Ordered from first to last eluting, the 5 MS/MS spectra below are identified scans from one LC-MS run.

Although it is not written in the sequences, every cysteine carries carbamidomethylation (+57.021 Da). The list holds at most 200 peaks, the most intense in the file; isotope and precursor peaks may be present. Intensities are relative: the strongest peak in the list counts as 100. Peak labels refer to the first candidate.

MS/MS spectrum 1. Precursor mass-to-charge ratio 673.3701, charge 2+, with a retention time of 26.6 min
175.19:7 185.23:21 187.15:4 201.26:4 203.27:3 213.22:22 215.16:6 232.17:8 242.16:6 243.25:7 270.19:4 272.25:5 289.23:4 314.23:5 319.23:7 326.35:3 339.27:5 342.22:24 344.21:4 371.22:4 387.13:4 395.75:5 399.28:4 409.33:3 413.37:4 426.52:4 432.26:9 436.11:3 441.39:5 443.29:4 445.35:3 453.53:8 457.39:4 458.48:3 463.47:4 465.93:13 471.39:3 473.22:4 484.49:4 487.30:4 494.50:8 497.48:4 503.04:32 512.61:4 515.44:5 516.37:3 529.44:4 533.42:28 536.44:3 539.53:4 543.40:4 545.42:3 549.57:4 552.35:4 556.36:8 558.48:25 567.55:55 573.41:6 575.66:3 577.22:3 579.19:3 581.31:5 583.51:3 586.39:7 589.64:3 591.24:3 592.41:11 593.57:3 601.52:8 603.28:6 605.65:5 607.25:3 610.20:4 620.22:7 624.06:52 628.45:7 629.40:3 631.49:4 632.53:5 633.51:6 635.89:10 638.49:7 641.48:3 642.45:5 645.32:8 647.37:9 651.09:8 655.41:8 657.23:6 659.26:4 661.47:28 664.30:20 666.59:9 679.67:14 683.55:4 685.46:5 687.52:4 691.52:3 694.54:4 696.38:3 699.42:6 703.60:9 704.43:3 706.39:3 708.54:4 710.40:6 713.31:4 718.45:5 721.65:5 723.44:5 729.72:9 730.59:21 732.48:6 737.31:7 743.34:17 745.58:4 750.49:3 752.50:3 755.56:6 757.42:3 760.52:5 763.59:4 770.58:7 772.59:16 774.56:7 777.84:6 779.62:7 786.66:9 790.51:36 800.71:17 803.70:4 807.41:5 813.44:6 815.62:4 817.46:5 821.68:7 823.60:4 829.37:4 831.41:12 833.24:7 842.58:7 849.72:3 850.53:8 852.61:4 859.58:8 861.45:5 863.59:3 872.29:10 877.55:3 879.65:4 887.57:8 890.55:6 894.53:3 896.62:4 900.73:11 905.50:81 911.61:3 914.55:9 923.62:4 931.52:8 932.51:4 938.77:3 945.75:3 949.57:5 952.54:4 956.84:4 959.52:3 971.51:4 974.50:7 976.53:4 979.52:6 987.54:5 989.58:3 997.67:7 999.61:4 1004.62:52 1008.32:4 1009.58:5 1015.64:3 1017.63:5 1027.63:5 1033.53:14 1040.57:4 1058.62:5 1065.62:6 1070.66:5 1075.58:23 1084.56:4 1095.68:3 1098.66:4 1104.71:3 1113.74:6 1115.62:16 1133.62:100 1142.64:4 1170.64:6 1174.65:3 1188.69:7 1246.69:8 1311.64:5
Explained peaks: [(175.19, "y(1) +R"), (232.17, "y(2) +G"), (319.23, "y(3) +S"), (432.26, "y(4) +I"), (533.42, "y(5) +T"), (661.47, "y(6) +K"), (790.51, "y(7) +E"), (905.50, "y(8) +D"), (453.53, "y(8)++"), (1004.62, "y(9) +V"), (503.04, "y(9)++"), (1133.62, "y(10) +E"), (567.55, "y(10)++"), (1246.69, "y(11) +L"), (624.06, "y(11)++"), (213.22, "b(2) +VL"), (342.22, "b(3) +E"), (441.39, "b(4) +V"), (556.36, "b(5) +D"), (685.46, "b(6) +E"), (813.44, "b(7) +K"), (914.55, "b(8) +T"), (1027.63, "b(9) +I"), (772.59, "y(7)-H2O"), (1115.62, "y(10)-H2O"), (1009.58, "b(9)-H2O"), (185.23, "a(2)"), (314.23, "a(3)"), (413.37, "a(4)"), (664.30, "precursor-H2O++")]
Match: VLEVDEKTISGR (confident, 99%)
Mods: none | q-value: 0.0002

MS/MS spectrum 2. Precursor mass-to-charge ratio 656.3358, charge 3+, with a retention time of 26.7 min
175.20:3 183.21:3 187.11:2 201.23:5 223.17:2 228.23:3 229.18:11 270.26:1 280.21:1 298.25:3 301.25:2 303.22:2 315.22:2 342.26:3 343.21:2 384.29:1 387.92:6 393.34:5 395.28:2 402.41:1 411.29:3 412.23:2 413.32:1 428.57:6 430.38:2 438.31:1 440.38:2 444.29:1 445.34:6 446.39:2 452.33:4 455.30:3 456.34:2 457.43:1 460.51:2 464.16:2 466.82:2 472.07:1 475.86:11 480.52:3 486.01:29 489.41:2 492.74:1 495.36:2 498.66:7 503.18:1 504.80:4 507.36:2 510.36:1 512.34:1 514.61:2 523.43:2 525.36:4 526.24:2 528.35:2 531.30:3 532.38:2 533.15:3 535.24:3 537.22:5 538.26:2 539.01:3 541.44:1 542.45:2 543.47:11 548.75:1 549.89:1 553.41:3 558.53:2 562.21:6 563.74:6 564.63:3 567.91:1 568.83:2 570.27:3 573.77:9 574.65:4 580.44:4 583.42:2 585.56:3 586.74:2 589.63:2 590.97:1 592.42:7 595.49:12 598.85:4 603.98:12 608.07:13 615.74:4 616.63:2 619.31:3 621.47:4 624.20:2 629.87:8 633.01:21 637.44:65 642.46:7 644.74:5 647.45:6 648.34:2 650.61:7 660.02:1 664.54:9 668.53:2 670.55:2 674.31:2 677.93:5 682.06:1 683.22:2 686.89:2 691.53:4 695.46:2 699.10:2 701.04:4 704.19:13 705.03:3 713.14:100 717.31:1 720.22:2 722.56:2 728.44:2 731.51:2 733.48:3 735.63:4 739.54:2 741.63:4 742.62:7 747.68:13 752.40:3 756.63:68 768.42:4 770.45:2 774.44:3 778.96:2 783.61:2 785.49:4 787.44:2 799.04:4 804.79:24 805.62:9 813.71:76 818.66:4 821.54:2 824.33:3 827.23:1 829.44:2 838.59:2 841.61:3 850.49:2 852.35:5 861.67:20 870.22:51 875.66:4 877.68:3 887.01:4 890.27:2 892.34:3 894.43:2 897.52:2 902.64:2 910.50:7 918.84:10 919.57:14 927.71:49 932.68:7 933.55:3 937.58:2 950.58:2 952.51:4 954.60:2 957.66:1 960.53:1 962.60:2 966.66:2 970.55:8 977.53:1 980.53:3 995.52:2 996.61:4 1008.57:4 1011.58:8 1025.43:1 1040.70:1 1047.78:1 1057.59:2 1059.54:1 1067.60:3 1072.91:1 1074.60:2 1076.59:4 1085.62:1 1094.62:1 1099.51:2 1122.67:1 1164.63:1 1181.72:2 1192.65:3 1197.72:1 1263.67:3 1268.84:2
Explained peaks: [(175.20, "y(1) +R"), (445.34, "y(3) +NR"), (785.49, "y(6) +PQD"), (970.55, "y(8) +GK"), (486.01, "y(8)++"), (608.07, "y(10)++ +ED"), (664.54, "y(11)++ +I"), (713.14, "y(12)++ +P"), (475.86, "y(12)+++"), (756.63, "y(13)++ +S"), (813.71, "y(14)++ +N"), (870.22, "y(15)++ +L"), (927.71, "y(16)++ +D"), (229.18, "b(2) +LD"), (342.26, "b(3) +L"), (747.68, "y(13)-H2O++"), (543.47, "y(9)++ or b(5)"), (704.19, "y(12)-H2O++ or b(13)++"), (804.79, "y(14)-H2O++ or y(14)-NH3++"), (918.84, "y(16)-H2O++ or y(16)-NH3++"), (446.39, "y(3) isotope")]
Match: LDLNSPIEDGKPQDNRR (confident, 99%)
Mods: none | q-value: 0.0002

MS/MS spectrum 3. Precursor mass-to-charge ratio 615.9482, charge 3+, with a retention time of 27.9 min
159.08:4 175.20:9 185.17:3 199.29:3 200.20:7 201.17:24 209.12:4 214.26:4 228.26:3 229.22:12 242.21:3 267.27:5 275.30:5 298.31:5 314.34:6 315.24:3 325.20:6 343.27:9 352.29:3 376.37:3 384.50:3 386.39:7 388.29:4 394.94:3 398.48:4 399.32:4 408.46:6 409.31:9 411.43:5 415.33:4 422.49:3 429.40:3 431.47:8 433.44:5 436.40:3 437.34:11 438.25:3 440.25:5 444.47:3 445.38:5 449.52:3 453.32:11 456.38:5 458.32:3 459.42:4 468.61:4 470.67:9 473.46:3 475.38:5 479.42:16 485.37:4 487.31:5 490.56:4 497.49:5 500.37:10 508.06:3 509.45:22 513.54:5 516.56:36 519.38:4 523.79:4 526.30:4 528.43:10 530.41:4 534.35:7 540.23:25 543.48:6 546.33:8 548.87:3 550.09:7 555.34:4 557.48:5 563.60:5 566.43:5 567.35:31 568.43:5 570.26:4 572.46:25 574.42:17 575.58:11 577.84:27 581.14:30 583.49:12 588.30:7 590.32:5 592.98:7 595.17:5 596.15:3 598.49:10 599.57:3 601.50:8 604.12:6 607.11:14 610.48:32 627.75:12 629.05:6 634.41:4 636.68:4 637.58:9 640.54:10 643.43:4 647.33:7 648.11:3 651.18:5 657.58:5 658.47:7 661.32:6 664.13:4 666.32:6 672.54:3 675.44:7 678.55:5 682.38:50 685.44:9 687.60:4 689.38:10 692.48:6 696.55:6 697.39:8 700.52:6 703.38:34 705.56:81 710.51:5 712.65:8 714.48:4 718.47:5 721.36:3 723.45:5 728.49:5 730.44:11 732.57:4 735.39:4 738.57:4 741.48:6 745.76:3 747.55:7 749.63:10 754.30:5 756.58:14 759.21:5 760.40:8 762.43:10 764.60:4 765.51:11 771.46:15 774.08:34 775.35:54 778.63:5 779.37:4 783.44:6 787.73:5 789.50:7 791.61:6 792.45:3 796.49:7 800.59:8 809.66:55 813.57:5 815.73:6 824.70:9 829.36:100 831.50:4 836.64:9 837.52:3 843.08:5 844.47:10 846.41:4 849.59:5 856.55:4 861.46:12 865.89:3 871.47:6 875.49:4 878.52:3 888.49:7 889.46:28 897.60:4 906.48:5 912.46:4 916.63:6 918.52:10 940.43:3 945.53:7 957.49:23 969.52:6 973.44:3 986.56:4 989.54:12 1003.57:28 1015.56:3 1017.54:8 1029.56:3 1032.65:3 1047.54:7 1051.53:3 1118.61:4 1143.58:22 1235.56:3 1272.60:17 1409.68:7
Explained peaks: [(175.20, "y(1) +R"), (453.32, "y(3) +YD"), (567.35, "y(4) +N"), (682.38, "y(5) +D"), (829.36, "y(6) +F"), (957.49, "y(7) +K"), (479.42, "y(7)++"), (1143.58, "y(8) +W"), (572.46, "y(8)++"), (1272.60, "y(9) +E"), (1409.68, "y(10) +H"), (705.56, "y(10)++"), (774.08, "y(11)++ +H"), (516.56, "y(11)+++"), (809.66, "y(12)++ +A"), (540.23, "y(12)+++"), (577.84, "y(13)+++ +L"), (229.22, "b(2) +DL"), (437.34, "b(4) +AH"), (703.38, "b(6) +HE"), (889.46, "b(7) +W"), (1017.54, "b(8) +K"), (509.45, "b(8)++"), (640.54, "b(10)++ +FD"), (697.39, "b(11)++ +N"), (836.64, "b(13)++ +YD"), (800.59, "y(12)-H2O++"), (685.44, "b(6)-H2O"), (500.37, "b(8)-H2O++"), (201.17, "a(2)"), (409.31, "a(4)"), (546.33, "a(5)"), (159.08, "imm W"), (438.25, "b(4) isotope"), (568.43, "y(4) isotope")]
Match: DLAHHEWKFDNYDR (confident, 99%)
Mods: none | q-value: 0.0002

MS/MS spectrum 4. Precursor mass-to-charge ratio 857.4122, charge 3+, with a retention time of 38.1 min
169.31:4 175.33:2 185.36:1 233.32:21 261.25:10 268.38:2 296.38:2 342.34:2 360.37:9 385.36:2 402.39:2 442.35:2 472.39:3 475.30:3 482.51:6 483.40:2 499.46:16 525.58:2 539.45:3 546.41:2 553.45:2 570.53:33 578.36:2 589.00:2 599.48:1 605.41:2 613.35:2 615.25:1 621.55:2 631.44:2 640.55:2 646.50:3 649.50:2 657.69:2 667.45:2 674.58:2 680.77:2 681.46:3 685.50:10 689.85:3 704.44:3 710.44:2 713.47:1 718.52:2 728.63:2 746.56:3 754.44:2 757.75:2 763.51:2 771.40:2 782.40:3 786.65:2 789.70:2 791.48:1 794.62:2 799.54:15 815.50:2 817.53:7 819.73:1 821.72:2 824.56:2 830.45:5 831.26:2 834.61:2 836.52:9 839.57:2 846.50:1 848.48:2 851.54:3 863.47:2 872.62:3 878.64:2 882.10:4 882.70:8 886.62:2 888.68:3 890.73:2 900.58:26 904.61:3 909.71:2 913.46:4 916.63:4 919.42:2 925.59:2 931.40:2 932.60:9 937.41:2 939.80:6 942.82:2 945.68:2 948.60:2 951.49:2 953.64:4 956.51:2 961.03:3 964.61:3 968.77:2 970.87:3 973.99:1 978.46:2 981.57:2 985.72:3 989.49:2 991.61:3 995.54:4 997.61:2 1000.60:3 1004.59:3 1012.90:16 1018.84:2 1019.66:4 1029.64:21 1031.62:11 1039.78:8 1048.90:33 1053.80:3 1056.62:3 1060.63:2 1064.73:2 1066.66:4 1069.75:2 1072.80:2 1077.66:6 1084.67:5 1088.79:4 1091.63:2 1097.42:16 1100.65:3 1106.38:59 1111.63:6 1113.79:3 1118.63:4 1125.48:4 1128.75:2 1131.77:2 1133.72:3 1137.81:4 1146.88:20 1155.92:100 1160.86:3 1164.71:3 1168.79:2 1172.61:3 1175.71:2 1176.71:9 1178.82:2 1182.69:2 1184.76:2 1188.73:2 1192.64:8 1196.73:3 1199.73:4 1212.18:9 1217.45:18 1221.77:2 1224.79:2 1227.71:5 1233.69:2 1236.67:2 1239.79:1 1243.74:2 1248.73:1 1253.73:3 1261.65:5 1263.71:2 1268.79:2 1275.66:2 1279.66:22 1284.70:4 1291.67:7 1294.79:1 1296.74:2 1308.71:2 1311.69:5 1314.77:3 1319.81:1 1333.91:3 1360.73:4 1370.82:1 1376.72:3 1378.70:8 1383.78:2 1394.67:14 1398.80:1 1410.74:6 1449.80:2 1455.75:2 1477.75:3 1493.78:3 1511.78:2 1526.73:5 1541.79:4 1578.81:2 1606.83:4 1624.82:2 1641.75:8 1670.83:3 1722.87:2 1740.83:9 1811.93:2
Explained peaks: [(499.46, "y(4)"), (570.53, "y(5) +A"), (685.50, "y(6) +D"), (799.54, "y(7) +N"), (900.58, "y(8) +T"), (1029.64, "y(9) +E"), (1192.64, "y(10) +Y"), (1279.66, "y(11) +S"), (1394.67, "y(12) +D"), (1493.78, "y(13) +V"), (1606.83, "y(14) +L"), (882.10, "y(15)++ +R"), (1012.90, "y(17)++ +FD"), (1048.90, "y(18)++ +A"), (1106.38, "y(19)++ +D"), (1155.92, "y(20)++ +V"), (1212.18, "y(21)++ +I"), (261.25, "b(2) +M[Oxidation]I"), (360.37, "b(3) +V"), (475.30, "b(4) +D"), (546.41, "b(5) +A"), (964.61, "b(8) +FDR"), (1077.66, "b(9) +L"), (1176.71, "b(10) +V"), (1291.67, "b(11) +D"), (646.50, "b(11)++"), (1378.70, "b(12) +S"), (1541.79, "b(13) +Y"), (1670.83, "b(14) +E"), (667.45, "y(6)-H2O"), (1097.42, "y(19)-H2O++"), (1146.88, "y(20)-H2O++"), (233.32, "a(2)")]
Match: M[Oxidation]IVDAFDRLVDSYETNDAPNLR (confident, 99%)
Mods: oxidation on M1 | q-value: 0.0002

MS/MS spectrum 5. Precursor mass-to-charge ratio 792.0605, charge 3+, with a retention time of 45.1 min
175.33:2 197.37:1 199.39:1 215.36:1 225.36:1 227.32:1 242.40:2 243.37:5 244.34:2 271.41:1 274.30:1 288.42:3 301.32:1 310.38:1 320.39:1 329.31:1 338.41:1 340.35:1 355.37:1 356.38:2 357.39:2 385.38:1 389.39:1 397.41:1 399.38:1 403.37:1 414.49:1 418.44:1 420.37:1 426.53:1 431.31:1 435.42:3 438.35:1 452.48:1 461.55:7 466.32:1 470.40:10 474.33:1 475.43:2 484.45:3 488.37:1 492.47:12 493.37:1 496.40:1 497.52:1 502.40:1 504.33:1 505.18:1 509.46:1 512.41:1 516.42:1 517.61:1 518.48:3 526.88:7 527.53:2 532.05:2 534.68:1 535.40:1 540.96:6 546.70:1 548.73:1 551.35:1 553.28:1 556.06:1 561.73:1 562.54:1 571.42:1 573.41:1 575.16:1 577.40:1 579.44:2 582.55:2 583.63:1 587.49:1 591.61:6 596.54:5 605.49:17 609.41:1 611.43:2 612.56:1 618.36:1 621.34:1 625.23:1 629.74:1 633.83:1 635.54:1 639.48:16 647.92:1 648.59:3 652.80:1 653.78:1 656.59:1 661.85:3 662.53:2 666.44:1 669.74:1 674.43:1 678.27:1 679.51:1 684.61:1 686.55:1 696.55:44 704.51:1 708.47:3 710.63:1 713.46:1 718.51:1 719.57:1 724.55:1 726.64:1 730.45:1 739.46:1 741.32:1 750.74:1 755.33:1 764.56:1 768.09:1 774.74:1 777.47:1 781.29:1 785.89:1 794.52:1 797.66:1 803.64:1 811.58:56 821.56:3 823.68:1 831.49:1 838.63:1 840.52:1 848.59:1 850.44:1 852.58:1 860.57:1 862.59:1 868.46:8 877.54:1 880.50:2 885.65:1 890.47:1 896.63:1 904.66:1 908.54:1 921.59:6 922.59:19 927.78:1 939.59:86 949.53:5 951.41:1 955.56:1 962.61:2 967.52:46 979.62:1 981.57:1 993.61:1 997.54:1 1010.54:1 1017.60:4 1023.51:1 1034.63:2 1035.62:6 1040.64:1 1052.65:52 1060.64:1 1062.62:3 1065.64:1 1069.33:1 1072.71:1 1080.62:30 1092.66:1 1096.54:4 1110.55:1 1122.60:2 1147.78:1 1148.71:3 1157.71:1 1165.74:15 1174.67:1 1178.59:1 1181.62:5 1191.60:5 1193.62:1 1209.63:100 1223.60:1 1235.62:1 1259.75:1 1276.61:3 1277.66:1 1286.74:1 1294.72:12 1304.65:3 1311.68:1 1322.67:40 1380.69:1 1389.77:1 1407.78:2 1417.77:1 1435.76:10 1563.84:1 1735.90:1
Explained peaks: [(175.33, "y(1) +R"), (288.42, "y(2) +L"), (435.42, "y(3) +F"), (492.47, "y(4) +G"), (696.55, "y(6) +GF"), (811.58, "y(7) +D"), (939.59, "y(8) +Q"), (470.40, "y(8)++"), (1052.65, "y(9) +L"), (526.88, "y(9)++"), (1165.74, "y(10) +I"), (1294.72, "y(11) +E"), (1407.78, "y(12) +L"), (967.52, "b(10)"), (1080.62, "b(11) +L"), (540.96, "b(11)++"), (1209.63, "b(12) +E"), (605.49, "b(12)++"), (1322.67, "b(13) +I"), (661.85, "b(13)++"), (1435.76, "b(14) +L"), (921.59, "y(8)-H2O"), (922.59, "y(8)-NH3"), (1148.71, "y(10)-NH3"), (949.53, "b(10)-H2O"), (1062.62, "b(11)-H2O"), (532.05, "b(11)-H2O++"), (1191.60, "b(12)-H2O"), (596.54, "b(12)-H2O++"), (1304.65, "b(13)-H2O"), (639.48, "y(5) or b(6)"), (493.37, "y(4) isotope")]
Match: SGEDIHGDGVLEILQDGFGFLR (confident, 99%)
Mods: none | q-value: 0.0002

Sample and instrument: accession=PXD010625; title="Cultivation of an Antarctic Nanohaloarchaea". The sample: run type: fraction series; organism: Candidatus Nanohaloarchaeum antarcticus with Halorubrum lacusprofundi (enrichment co-culture); material: cells (whole cell protein extract); extract: SDS-PAGE gel slice, in-gel trypsin digest; fraction: gel slice 52-95 kDa. Protease for the digest: trypsin. Recorded on Orbitrap Fusion Lumos. Fragment m/z values are accurate only to about 0.5.